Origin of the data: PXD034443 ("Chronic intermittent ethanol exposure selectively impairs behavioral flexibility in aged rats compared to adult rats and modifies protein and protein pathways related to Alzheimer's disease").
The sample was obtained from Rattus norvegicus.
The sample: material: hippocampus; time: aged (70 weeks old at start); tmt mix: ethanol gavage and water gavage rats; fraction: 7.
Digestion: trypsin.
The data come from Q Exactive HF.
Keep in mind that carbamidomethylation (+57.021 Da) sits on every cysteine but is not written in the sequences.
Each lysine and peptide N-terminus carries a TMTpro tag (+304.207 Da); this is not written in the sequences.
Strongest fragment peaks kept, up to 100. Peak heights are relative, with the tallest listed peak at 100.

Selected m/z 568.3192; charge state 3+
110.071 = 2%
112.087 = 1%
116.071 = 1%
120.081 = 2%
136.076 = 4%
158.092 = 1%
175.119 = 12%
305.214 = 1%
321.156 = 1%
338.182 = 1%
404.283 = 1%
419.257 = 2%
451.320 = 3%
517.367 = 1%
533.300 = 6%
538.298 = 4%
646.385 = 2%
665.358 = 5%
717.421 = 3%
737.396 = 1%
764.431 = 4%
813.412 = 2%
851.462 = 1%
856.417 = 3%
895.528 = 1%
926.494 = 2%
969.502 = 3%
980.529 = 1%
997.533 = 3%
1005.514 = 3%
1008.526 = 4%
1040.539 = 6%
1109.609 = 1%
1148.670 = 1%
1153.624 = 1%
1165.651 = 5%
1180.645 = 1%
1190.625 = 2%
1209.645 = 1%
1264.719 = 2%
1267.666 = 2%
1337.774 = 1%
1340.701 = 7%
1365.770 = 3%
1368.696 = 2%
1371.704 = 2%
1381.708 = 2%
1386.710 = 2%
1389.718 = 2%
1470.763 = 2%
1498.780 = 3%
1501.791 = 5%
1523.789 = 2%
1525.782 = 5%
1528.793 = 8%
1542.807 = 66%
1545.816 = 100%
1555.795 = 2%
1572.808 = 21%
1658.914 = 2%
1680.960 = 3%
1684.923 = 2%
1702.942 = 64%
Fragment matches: 1702.942 (prec) | 175.119 (y1) | 533.300 (b2) | 1040.539 (y9-NH3) | 1165.651 (b8) | 538.298 (y4) | 136.076 (Y immonium) | 969.502 (y8-NH3) | 856.417 (y7-NH3) | 1365.770 (b10) | 717.421 (b4) | 646.385 (b3) | 1267.666 (y11-NH3) | 1264.719 (b9) | 419.257 (b1) | 305.214 (cleaved tag) | 1337.774 (a10) | 158.092 (y1-NH3) | 321.156 (y2-NH3) | 338.182 (y2) | 112.087 (R-NH3 immonium) | 1153.624 (y10-NH3)
Possible identities: {"NNIALALEVTYR and a sodium ion in place of a proton (+21.982 Da), position not fixed by the fragments": 0.40}